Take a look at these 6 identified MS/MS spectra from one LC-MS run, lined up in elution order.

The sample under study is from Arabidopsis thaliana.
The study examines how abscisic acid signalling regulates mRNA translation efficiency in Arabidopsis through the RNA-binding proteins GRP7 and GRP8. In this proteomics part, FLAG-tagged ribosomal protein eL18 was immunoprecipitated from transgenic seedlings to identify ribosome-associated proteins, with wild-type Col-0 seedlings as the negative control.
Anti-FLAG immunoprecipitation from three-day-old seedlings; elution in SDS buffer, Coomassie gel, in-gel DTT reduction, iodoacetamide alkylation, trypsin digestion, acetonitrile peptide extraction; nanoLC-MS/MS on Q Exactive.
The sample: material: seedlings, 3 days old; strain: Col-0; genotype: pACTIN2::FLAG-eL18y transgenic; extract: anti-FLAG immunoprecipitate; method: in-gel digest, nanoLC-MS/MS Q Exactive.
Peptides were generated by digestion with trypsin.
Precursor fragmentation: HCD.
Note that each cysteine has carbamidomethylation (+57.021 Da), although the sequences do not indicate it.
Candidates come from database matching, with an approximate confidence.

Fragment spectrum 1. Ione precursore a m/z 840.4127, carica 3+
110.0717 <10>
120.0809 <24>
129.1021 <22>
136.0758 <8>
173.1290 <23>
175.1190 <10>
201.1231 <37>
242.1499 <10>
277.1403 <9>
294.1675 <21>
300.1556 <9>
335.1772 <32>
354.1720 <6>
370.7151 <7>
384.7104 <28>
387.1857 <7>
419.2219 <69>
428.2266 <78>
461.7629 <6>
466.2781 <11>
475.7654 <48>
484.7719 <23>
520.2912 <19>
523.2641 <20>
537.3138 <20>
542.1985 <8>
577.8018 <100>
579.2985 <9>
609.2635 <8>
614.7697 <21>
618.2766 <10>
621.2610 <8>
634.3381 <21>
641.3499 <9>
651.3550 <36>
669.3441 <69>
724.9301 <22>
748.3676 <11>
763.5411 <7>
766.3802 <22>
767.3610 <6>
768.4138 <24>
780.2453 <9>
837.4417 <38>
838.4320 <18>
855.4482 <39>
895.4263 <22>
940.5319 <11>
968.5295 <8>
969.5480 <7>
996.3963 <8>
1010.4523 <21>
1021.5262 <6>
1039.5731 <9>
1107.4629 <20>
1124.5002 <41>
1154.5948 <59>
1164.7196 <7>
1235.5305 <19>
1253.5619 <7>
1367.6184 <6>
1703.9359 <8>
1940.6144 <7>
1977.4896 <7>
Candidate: HRVFEVSLADLQNDEDNAYRK
Match confidence: near certain
Lower-ranked matches: -
Error: -1.5 ppm; Backbone bonds with an ion: 15 of 20
Peak labels:
m/z 466.2781: y3
m/z 537.3138: y4
m/z 651.3550: y5
m/z 766.3802: y6
m/z 895.4263: y7
m/z 1010.4523: y8
m/z 1124.5002: y9
m/z 294.1675: b2
m/z 669.3441: b5
m/z 335.1772: b5++
m/z 768.4138: b6
m/z 384.7104: b6++
m/z 855.4482: b7
m/z 428.2266: b7++
m/z 968.5295: b8
m/z 484.7719: b8++
m/z 1039.5731: b9
m/z 520.2912: b9++
m/z 1154.5948: b10
m/z 577.8018: b10++
m/z 634.3381: b11++
m/z 129.1021: y1-H2O
m/z 748.3676: y6-H2O
m/z 1107.4629: y9-NH3
m/z 1235.5305: y10-NH3
m/z 277.1403: b2-NH3
m/z 837.4417: b7-H2O
m/z 419.2219: b7-H2O++
m/z 475.7654: b8-H2O++
m/z 641.3499: a5
m/z 940.5319: a8
m/z 173.1290: internal-SL-CO
m/z 201.1231: internal-SL
m/z 242.1499: internal-LQ
m/z 300.1556: internal-LAD
m/z 387.1857: internal-SLAD
m/z 110.0717: immonium H
m/z 120.0809: immonium F
m/z 136.0758: immonium Y

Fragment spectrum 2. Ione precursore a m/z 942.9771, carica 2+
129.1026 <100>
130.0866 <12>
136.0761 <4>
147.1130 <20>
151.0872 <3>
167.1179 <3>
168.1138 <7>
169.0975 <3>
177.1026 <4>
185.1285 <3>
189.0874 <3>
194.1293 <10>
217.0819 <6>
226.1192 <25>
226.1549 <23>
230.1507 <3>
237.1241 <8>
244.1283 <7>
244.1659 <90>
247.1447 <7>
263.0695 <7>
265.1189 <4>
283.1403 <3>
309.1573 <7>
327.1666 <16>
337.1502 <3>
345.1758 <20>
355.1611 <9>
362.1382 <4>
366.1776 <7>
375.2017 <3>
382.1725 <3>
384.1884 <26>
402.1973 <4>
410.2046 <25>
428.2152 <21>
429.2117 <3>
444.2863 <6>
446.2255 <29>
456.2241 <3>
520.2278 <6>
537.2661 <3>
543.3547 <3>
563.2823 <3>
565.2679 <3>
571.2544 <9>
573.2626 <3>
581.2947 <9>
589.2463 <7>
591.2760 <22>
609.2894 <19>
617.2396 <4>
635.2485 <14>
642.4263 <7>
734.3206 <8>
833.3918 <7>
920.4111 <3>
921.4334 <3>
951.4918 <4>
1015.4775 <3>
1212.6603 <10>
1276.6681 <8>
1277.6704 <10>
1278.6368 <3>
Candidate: TDKTYPAGFM(ox)DVVSIPK
Match confidence: near certain
Lower-ranked matches: -
Error: +3.0 ppm; Backbone bonds with an ion: 9 of 16
Peak labels:
m/z 147.1130: y1
m/z 244.1659: y2
m/z 444.2863: y4
m/z 543.3547: y5
m/z 642.4263: y6
m/z 1276.6681: y12
m/z 217.0819: b2
m/z 345.1758: b3
m/z 446.2255: b4
m/z 609.2894: b5
m/z 129.1026: y1-H2O
m/z 130.0866: y1-NH3
m/z 226.1549: y2-H2O
m/z 581.2947: y11-H2O++
m/z 1212.6603: y12-CH4SO
m/z 327.1666: b3-H2O
m/z 428.2152: b4-H2O
m/z 591.2760: b5-H2O
m/z 189.0874: a2
m/z 169.0975: internal-PA
m/z 226.1192: internal-PAG
m/z 230.1507: internal-KT
m/z 237.1241: internal-TY-CO
m/z 244.1283: internal-DK
m/z 263.0695: internal-M(ox)D
m/z 265.1189: internal-TY
m/z 362.1382: internal-M(ox)DV
m/z 520.2278: internal-PAGFM(ox)
m/z 635.2485: internal-PAGFM(ox)D
m/z 136.0761: immonium Y
m/z 1277.6704: y12 isotope

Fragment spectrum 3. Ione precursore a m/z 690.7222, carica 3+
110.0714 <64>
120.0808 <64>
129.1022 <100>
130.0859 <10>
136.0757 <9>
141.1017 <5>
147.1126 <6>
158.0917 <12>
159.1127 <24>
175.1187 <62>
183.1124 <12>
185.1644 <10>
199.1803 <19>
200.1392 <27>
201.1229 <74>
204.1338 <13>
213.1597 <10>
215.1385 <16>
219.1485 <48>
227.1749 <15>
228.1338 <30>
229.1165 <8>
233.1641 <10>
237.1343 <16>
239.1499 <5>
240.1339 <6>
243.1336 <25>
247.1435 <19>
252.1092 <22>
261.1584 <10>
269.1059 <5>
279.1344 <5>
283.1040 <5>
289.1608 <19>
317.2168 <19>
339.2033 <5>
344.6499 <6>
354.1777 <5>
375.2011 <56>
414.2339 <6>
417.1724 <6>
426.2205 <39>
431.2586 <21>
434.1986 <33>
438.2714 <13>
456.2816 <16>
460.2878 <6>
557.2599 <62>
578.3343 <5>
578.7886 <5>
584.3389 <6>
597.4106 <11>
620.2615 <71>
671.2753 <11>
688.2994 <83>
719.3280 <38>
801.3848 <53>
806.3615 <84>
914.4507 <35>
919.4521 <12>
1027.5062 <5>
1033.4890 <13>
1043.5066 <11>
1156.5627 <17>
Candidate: DIKVQKLVLNISVGESGDR
Match confidence: near certain
Lower-ranked matches: -
Error: -1.6 ppm; Backbone bonds with an ion: 10 of 18
Peak labels:
m/z 175.1187: y1
m/z 434.1986: y4
m/z 620.2615: y6
m/z 719.3280: y7
m/z 806.3615: y8
m/z 919.4521: y9
m/z 1033.4890: y10
m/z 229.1165: b2
m/z 456.2816: b4
m/z 584.3389: b5
m/z 158.0917: y1-NH3
m/z 417.1724: y4-NH3
m/z 339.2033: b3-H2O
m/z 438.2714: b4-H2O
m/z 201.1229: a2
m/z 414.2339: internal-NISV
Probably mixed in: FVVHNTSELELLMMHNR/3 at m/z 690.68, with b2 247.1435, y2 289.1608, y3 426.2205, y4 557.2599, y5 688.2994, y6 801.3848, y8 1043.5066, b10 1156.5627

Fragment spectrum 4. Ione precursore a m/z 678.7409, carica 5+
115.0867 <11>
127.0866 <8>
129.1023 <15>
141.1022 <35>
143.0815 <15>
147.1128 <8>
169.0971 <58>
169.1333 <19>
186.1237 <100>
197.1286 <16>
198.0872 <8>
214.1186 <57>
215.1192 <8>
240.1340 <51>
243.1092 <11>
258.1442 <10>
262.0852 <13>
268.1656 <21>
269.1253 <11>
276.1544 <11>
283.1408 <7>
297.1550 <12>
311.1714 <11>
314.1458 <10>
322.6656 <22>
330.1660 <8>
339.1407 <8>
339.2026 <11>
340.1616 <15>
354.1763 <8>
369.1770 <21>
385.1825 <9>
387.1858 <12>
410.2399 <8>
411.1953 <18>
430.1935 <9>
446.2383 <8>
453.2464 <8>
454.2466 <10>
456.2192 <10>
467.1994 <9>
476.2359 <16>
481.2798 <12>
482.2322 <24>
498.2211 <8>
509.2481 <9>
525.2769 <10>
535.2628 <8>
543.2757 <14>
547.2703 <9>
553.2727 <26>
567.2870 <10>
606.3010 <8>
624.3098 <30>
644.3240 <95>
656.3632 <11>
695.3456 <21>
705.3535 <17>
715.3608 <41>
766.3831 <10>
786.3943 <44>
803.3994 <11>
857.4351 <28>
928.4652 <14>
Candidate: NVTDLIM(ox)NVGAGGGGGAPVAAAAPAAGGGAAAAAPAAEEK
Match confidence: very likely
Lower-ranked matches: -
Error: -0.0 ppm; Backbone bonds with an ion: 15 of 39
Peak labels:
m/z 147.1128: y1
m/z 276.1544: y2
m/z 476.2359: y4
m/z 547.2703: y5
m/z 644.3240: y6
m/z 322.6656: y6++
m/z 715.3608: y7
m/z 786.3943: y8
m/z 857.4351: y9
m/z 928.4652: y10
m/z 705.3535: y17++
m/z 214.1186: b2
m/z 430.1935: b4
m/z 543.2757: b5
m/z 656.3632: b6
m/z 803.3994: b7
m/z 129.1023: y1-H2O
m/z 258.1442: y2-H2O
m/z 387.1858: y3-H2O
m/z 297.1550: b3-H2O
m/z 186.1237: a2
m/z 115.0867: internal-AA-CO
m/z 141.1022: internal-AP-CO
m/z 143.0815: internal-AA
m/z 169.0971: internal-AP
m/z 169.1333: internal-PV-CO
m/z 197.1286: internal-PV
m/z 240.1340: internal-AAP
m/z 243.1092: internal-GAGG
m/z 262.0852: internal-M(ox)N
m/z 268.1656: internal-APV
m/z 283.1408: internal-GGAP
m/z 311.1714: internal-AAAP
m/z 330.1660: internal-TDL
m/z 339.2026: internal-APVA
m/z 354.1763: internal-PAAGG
m/z 369.1770: internal-PAAE
m/z 410.2399: internal-PVAAA
m/z 411.1953: internal-PAAGGG
m/z 481.2798: internal-PVAAAA
m/z 498.2211: internal-PAAEE
m/z 215.1192: b2 isotope

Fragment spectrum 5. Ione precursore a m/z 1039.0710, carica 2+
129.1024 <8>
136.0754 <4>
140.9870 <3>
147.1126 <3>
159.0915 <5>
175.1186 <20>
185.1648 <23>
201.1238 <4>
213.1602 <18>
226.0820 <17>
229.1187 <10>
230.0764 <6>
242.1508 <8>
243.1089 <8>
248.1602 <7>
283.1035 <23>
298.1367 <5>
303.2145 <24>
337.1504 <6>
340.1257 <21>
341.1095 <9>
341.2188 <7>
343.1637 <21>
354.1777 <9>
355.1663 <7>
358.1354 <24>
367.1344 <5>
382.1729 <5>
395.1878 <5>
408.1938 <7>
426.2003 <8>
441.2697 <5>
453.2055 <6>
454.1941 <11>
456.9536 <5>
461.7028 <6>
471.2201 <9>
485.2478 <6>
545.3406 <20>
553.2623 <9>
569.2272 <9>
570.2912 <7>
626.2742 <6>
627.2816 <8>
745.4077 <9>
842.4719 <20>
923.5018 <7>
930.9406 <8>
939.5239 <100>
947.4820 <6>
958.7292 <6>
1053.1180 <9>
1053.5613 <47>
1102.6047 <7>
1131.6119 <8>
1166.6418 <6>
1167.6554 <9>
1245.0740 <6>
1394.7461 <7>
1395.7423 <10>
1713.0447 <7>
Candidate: VLQNDIDLLNPPAELEKR
Match confidence: near certain
Lower-ranked matches: -
Error: +2.9 ppm; Backbone bonds with an ion: 12 of 17
Peak labels:
m/z 175.1186: y1
m/z 303.2145: y2
m/z 545.3406: y4
m/z 745.4077: y6
m/z 842.4719: y7
m/z 939.5239: y8
m/z 1053.5613: y9
m/z 1166.6418: y10
m/z 1394.7461: y12
m/z 213.1602: b2
m/z 341.2188: b3
m/z 570.2912: b5
m/z 553.2623: b5-NH3
m/z 185.1648: a2
m/z 201.1238: internal-DI-CO
m/z 229.1187: internal-DI
m/z 230.0764: internal-ND
m/z 242.1508: internal-LQ
m/z 243.1089: internal-QN
m/z 298.1367: internal-PAE
m/z 343.1637: internal-NDI
m/z 358.1354: internal-QND
m/z 471.2201: internal-LQND
m/z 1167.6554: y10 isotope
m/z 1395.7423: y12 isotope

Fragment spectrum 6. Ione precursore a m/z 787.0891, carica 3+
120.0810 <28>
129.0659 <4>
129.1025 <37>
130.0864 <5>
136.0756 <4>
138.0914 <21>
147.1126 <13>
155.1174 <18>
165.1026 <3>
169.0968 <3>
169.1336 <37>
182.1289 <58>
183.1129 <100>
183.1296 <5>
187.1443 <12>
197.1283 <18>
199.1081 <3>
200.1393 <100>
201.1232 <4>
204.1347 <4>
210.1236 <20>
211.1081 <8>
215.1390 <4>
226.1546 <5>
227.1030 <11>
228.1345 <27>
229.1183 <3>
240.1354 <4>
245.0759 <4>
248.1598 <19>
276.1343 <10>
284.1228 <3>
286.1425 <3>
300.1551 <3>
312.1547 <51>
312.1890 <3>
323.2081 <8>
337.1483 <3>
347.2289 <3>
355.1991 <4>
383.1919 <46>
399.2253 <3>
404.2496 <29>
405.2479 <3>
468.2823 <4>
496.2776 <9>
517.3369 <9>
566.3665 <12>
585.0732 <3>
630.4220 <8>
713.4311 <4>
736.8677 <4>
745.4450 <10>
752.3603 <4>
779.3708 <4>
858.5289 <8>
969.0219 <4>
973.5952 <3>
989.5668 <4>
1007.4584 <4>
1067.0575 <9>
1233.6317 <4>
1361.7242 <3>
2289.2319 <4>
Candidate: QVPVDAIFQKDEMIDIIGVTK
Match confidence: near certain
Lower-ranked matches: -
Error: -2.1 ppm; Backbone bonds with an ion: 12 of 20
Peak labels:
m/z 147.1126: y1
m/z 248.1598: y2
m/z 347.2289: y3
m/z 404.2496: y4
m/z 517.3369: y5
m/z 630.4220: y6
m/z 745.4450: y7
m/z 858.5289: y8
m/z 989.5668: y9
m/z 1233.6317: y11
m/z 1361.7242: y12
m/z 228.1345: b2
m/z 129.1025: y1-H2O
m/z 130.0864: y1-NH3
m/z 210.1236: b2-H2O
m/z 211.1081: b2-NH3
m/z 200.1393: a2
m/z 300.1551: internal-DAI
m/z 312.1547: internal-PVD
m/z 383.1919: internal-PVDA
m/z 399.2253: internal-VDAI
m/z 496.2776: internal-PVDAI
m/z 120.0810: immonium F